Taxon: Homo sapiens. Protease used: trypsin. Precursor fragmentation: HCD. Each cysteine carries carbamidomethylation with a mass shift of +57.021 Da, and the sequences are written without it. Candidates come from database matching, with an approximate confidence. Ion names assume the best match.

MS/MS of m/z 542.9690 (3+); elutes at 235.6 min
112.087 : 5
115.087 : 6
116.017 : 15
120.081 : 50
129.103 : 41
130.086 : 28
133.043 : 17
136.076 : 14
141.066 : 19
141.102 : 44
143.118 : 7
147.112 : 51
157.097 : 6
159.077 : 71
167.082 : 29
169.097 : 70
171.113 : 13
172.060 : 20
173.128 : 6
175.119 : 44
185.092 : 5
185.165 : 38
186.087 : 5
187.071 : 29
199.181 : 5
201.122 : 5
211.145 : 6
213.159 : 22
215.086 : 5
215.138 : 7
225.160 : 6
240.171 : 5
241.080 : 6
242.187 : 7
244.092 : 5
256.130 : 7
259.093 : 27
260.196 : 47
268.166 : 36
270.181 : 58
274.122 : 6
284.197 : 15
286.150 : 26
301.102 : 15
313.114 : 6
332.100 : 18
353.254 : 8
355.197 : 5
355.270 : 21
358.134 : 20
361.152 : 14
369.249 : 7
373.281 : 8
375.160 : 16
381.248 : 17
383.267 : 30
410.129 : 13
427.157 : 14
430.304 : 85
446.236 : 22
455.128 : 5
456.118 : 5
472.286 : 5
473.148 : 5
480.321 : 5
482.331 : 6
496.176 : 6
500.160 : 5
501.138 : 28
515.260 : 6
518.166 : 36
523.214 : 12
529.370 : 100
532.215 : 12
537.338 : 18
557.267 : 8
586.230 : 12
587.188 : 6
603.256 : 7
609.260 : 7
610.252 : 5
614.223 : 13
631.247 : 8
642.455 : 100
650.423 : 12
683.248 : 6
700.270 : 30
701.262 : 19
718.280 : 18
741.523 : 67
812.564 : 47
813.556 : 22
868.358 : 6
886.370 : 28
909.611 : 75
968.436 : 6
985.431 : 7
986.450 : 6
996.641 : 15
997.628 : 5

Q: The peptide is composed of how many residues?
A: The peptide is 16 residues long.

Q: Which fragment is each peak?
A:
ion	m/z
y5	529.370
y6	642.455
y4	430.304
y9	909.611
a2	159.077
internal PA	169.097
y7	741.523
internal IVG	270.181
y1	147.112
y8	812.564
y2	260.196
internal PA-CO	141.102
y1-H2O	129.103
internal VI-CO	185.165
internal PAV	268.166
b5	518.166
b7-H2O	700.270
internal AVIV	383.267
b2	187.071
internal SP-H2O	167.082
y1-NH3	130.086
b9	886.370
b5-NH3	501.138
internal VI	213.159
y3-H2O	355.270
b4	358.134
b7-NH3	701.262
internal PAVIVG	537.338
internal GNC	332.100
b7	718.280
internal PAVI	381.248
imm(C(cam))	133.043
y10	996.641
internal AVI	284.197
internal CLS	361.152
b6-NH3	614.223
internal AV	171.113
b6	631.247
y3	373.281
internal AV-CO	143.118
internal VIVG	369.249
internal SPA	256.130
b10	985.431
a6	603.256
y2-H2O	242.187
b9-H2O	868.358
internal VG	157.097
internal CL	274.122
internal LS-CO	173.128
internal PAVIV	480.321
b5-H2O	500.160
internal SPAV	355.197
internal LS	201.122
b3	244.092
internal SP	185.092

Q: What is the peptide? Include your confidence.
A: N(deam)AGNCLSPAVIVGLLK [fairly high, 90%]; NAGN(deam)CLSPAVIVGLLK [very low, 10%]

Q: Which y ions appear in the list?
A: y1, y2, y3, y4, y5, y6, y7, y8, y9 and y10.

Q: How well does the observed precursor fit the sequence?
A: Theoretical m/z = 542.9676, thus error = +2.5 ppm.

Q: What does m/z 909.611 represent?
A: The peak at m/z 909.611 is assigned to y9, which represents the last 9 residues (PAVIVGLLK), charge 1+.